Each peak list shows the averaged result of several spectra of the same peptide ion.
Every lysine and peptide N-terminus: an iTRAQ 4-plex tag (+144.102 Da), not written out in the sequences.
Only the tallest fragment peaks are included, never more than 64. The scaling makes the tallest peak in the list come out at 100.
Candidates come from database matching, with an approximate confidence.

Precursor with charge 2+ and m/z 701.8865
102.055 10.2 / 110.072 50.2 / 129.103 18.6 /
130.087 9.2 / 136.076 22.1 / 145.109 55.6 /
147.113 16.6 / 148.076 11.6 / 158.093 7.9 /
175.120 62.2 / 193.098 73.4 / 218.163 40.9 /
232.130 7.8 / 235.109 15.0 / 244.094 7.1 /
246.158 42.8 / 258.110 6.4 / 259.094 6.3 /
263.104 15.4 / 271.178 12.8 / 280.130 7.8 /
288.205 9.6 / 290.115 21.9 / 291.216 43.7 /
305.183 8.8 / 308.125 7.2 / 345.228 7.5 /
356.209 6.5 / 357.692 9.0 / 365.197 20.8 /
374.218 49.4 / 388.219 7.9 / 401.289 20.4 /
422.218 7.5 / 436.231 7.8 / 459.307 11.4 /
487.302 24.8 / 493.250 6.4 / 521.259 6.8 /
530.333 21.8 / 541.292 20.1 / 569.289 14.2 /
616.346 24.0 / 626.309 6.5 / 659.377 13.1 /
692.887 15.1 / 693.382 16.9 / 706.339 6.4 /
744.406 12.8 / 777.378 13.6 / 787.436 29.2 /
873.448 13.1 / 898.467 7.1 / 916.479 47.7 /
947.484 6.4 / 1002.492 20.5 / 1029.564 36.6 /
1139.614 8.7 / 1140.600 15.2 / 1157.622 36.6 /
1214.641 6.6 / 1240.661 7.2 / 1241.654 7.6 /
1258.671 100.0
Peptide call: TQIEQEEILR
Conf.: 99%
Alternatives: none in contention
Matched intensity: 53% | Backbone bonds with an ion: 9 of 9
Peak assignments:
102.055 10.2 (immonium E) / 110.072 50.2 (n/a) / 129.103 18.6 (n/a) /
130.087 9.2 (n/a) / 136.076 22.1 (n/a) / 145.109 55.6 (intact tag) /
147.113 16.6 (n/a) / 148.076 11.6 (n/a) / 158.093 7.9 (y1-NH3) /
175.120 62.2 (y1) / 193.098 73.4 (n/a) / 218.163 40.9 (a1) /
232.130 7.8 (n/a) / 235.109 15.0 (n/a) / 244.094 7.1 (n/a) /
246.158 42.8 (b1) / 258.110 6.4 (internal EQ) / 259.094 6.3 (internal EE) /
263.104 15.4 (n/a) / 271.178 12.8 (y2-NH3) / 280.130 7.8 (n/a) /
288.205 9.6 (y2) / 290.115 21.9 (n/a) / 291.216 43.7 (n/a) /
305.183 8.8 (n/a) / 308.125 7.2 (n/a) / 345.228 7.5 (n/a) /
356.209 6.5 (b2-H2O) / 357.692 9.0 (n/a) / 365.197 20.8 (n/a) /
374.218 49.4 (b2) / 388.219 7.9 (n/a) / 401.289 20.4 (y3) /
422.218 7.5 (n/a) / 436.231 7.8 (n/a) / 459.307 11.4 (a3) /
487.302 24.8 (b3) / 493.250 6.4 (n/a) / 521.259 6.8 (n/a) /
530.333 21.8 (y4) / 541.292 20.1 (n/a) / 569.289 14.2 (n/a) /
616.346 24.0 (b4) / 626.309 6.5 (n/a) / 659.377 13.1 (y5) /
692.887 15.1 (p-H2O++) / 693.382 16.9 (p-NH3++) / 706.339 6.4 (n/a) /
744.406 12.8 (b5) / 777.378 13.6 (n/a) / 787.436 29.2 (y6) /
873.448 13.1 (b6) / 898.467 7.1 (y7-H2O) / 916.479 47.7 (y7) /
947.484 6.4 (n/a) / 1002.492 20.5 (b7) / 1029.564 36.6 (y8) /
1139.614 8.7 (y9-H2O) / 1140.600 15.2 (y9-NH3) / 1157.622 36.6 (y9) /
1214.641 6.6 (n/a) / 1240.661 7.2 (n/a) / 1241.654 7.6 (n/a) /
1258.671 100.0 (n/a)

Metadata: Organism: Plasmodium falciparum. The spectra were recorded with HCD fragmentation.